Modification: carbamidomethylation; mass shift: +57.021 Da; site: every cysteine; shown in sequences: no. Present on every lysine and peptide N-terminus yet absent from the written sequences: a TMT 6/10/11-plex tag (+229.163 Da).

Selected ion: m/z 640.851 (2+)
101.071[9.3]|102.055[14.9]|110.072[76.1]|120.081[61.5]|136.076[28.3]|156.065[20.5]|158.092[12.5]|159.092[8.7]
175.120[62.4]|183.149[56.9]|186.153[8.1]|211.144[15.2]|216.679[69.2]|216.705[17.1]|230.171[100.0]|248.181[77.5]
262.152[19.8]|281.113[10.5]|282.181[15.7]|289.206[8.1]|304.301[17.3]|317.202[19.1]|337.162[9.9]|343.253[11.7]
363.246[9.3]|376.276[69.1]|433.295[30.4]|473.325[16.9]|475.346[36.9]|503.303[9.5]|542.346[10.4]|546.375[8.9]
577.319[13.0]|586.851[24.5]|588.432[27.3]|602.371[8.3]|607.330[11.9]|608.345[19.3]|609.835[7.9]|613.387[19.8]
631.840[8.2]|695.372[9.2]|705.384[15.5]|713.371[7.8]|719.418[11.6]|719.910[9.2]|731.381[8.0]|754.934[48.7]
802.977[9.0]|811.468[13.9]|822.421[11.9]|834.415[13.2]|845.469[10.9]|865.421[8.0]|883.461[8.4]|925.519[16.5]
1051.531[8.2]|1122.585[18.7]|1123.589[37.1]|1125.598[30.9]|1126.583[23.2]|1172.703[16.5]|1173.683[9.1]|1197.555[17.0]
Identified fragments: 175.12 y1 +R; 865.42 y8; 317.20 b1 +S; 503.30 b3 +VS; 602.37 b4 +V; 845.47 b6 +WG; 158.09 y1-NH3; 289.21 a1; 631.84 parent-H2O++; 120.08 Imm-F; 159.09 Imm-W; 230.17 whole tag
Putative peptide: SVSVWGFGGR [confident]
Elemental formula: C56[13C]4H90N15[15N]O15 | Calculated monoisotopic mass: 1279.6876 Da | Matched intensity: 22% | Cleavages seen: 6 of 9 | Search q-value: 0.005 | Precursor neutral mass: 1279.687 Da | Order not shown by the fragments: W5-G6, F7-G9
Probable second peptide in the scan: SPYQEFTDHLVK [z=3] - 376.28 y1; 475.35 y2; 577.32 b3; 588.43 y3; 834.42 b5; 1197.56 b8

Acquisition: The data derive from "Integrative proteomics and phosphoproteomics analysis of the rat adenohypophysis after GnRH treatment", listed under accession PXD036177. The sample was prepared from Rattus norvegicus. The proteins had been digested by trypsin. The peptide ions were fragmented by HCD; the mass spectrometer was Q Exactive HF.